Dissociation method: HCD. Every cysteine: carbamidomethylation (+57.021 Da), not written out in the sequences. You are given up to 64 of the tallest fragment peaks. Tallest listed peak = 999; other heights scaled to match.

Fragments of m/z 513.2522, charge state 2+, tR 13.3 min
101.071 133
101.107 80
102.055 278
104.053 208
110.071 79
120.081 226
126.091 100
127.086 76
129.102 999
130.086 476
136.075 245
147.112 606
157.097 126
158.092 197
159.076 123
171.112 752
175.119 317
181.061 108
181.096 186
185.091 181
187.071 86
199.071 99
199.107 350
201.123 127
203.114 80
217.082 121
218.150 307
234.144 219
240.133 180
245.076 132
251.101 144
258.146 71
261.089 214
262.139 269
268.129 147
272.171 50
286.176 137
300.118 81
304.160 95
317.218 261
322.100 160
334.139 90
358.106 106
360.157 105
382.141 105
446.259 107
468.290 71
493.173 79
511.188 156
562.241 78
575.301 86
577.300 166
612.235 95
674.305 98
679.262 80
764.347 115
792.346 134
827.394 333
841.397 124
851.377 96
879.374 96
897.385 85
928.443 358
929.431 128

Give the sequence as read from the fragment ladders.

Precursor neutral mass is 1024.490 Da (m/z 513.2522, charge state 2+).

Reading the y ions from the C-terminus, with water plus a proton (19.018) as the start:
y1 147.112: +128.094 = K
y2 218.150: +71.038 = A
y3 317.218: +99.068 = V
y4 446.259: +129.041 = E
y5 577.300: +131.041 = M
y7 827.394: +250.094 = a gap that fits S + Y (order open)
y8 928.443: +101.049 = T
Step from the final y ion to the whole peptide (MH+): 97.05 = P

Putting the steps together: PT<250.094>MEVAK. This is not a full sequence.

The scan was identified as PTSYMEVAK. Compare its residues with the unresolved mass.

SY weighs 250.095, for the gap of 250.094.
Its calculated mass is 1024.490 Da, and the precursor gives 1024.490.

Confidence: 0.99
Ion assignments: 147.112 y1; 218.150 y2; 317.218 y3; 446.259 y4; 577.300 y5; 827.394 y7; 928.443 y8; 199.107 b2; 129.102 y1-H2O; 130.086 y1-NH3; 201.123 y2-NH3; 181.096 b2-H2O; 268.129 b3-H2O; 171.112 a2; 258.146 a3; 251.101 SY internal; 261.089 ME internal; 360.157 MEV internal; 382.141 SYM internal; 511.188 SYME internal; 101.107 imm. K; 102.055 imm. E; 104.053 imm. M; 136.075 imm. Y